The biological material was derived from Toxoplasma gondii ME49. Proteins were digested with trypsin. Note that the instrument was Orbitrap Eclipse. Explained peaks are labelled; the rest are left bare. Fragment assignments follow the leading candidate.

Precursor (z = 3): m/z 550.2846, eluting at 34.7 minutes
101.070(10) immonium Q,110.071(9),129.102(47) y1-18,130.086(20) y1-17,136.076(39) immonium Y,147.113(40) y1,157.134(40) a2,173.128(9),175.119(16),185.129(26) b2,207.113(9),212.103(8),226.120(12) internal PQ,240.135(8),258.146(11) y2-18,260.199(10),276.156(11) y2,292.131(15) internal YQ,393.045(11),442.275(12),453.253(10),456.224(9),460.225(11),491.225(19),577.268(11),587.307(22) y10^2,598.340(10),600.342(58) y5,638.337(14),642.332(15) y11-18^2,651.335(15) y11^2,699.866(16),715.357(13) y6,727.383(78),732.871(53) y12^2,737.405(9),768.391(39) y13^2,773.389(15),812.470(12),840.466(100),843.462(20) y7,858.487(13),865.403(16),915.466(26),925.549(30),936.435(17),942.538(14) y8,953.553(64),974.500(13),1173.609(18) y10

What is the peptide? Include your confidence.
LAYQC[Carbamidomethyl]AVKDPQVEK
ID confidence: 0.99
Not ruled out: nothing close

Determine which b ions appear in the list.
b2.

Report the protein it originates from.
PCI domain-containing protein (TGME49_227960, S8EXX5), residues 57 to 70.

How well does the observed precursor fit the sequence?
theoretical_mz=550.2836; error=+1.8 ppm.